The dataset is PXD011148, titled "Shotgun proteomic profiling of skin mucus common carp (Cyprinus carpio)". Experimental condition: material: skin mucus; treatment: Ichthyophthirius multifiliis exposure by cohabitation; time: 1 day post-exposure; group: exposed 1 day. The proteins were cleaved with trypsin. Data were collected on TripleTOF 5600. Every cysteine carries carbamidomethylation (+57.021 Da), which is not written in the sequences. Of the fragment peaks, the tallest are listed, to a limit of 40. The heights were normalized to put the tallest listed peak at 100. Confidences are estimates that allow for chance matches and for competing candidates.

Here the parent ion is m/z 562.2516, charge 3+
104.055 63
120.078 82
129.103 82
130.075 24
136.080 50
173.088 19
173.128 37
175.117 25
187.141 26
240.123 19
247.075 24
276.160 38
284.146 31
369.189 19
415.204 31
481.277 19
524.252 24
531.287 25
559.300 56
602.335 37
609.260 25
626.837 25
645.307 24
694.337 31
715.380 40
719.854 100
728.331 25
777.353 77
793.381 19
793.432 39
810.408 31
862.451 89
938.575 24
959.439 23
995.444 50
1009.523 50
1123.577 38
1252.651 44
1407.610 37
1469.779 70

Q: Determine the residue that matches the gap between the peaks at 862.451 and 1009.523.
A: They sit 147.072 apart, and that matches phenylalanine (F) (residue mass 147.068).

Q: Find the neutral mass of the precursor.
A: The neutral mass is 1683.733 Da, from (m/z − 1.00728) × 3.

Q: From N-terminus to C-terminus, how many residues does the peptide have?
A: It contains 13 residues.

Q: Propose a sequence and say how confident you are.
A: MDGEENFFRPWEK
How sure: confident

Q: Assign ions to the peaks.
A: 276.160: y2+ +EK | 715.380: y5+ +RPW | 862.451: y6+ +F | 1009.523: y7+ +F | 1123.577: y8+ +N | 719.854: y11++ +GEE | 777.353: y12++ +D | 247.075: b2+ +MD | 129.103: y1-H2O+ | 104.055: imm M | 120.078: imm F